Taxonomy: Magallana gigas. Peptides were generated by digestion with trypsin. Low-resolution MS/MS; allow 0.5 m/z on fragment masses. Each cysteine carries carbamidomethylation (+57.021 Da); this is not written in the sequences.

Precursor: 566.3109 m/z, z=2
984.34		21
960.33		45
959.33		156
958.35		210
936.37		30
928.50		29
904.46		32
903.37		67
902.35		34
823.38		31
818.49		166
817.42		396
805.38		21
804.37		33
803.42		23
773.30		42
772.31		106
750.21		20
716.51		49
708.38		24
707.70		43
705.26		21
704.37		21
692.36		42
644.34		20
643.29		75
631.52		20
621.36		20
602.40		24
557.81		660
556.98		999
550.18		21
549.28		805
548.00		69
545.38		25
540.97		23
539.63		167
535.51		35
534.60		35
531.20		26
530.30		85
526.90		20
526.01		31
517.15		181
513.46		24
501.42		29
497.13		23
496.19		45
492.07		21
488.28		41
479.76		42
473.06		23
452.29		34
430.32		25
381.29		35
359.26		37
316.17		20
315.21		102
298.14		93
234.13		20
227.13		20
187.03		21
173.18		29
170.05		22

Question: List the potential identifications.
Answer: WQTNTAGLLK
Chance of being right: 0.99

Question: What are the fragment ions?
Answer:
- y4+, 430.32
- y5+, 501.42
- y6+, 602.40
- y7+, 716.51
- y8+, 817.42
- b2+, 315.21
- b4+, 530.30
- b5+, 631.52
- b2-NH3+, 298.14
- precursor-H2O++, 556.98
- b4+ isotope, 531.20
- y8+ isotope, 818.49

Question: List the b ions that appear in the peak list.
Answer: b2, b4 and b5.

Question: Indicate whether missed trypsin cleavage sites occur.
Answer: There are none.